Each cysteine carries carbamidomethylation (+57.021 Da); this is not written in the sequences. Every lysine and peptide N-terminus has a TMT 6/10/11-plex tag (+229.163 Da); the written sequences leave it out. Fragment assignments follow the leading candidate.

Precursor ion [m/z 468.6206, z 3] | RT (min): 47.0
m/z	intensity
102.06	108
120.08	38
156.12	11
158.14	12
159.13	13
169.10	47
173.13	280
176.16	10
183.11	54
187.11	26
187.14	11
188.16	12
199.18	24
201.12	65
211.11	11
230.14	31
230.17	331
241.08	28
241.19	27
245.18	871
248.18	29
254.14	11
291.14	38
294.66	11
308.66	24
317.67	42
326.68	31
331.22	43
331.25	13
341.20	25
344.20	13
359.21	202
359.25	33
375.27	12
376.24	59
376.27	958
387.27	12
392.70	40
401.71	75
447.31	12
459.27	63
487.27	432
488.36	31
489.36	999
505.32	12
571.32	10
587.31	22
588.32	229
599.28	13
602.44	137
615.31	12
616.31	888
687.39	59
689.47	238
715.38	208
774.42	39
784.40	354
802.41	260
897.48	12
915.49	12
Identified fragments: y1 at 376.27 | y2 at 489.36 | y2++ at 245.18 | y3 at 602.44 | y4 at 689.47 | b1 at 359.21 | b2 at 487.27 | b3 at 616.31 | b4 at 715.38 | b5 at 802.41 | b6 at 915.49 | y1-NH3 at 359.25 | b3-NH3 at 599.28 | b5-H2O at 784.40 | b6-H2O at 897.48 | a1 at 331.22 | a2 at 459.27 | a3 at 588.32 | a4 at 687.39 | a5 at 774.42 | int. VS-H2O at 169.10 | int. SI-CO at 173.13 | int. SI-H2O at 183.11 | int. VS at 187.11 | int. SI at 201.12 | immonium E at 102.06 | cleaved tag at 230.17
Proposed peptides:
#1 EQEVSILK [firm, 99%]
Modified residues: only the fixed ones
Calculated mass: 1402.8437 Da
Mass error: -2.7 ppm
Bond coverage: 7 of 7
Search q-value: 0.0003
Source protein: Myosin-9 (Myh9, Q8VDD5)
Location: 1166-1173
Observed mass: 1402.840 Da
Order not shown by the fragments: none

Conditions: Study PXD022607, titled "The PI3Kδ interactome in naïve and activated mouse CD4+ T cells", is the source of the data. Sample organism: Mus musculus. Sample details: material: CD4+ T cell blasts; extract: streptavidin affinity purification; mixed: p110δ-AviTag vs control pull-down, unstimulated vs TCR-stimulated. Digestion was done with trypsin. Run on Q Exactive Plus, fragmented with HCD.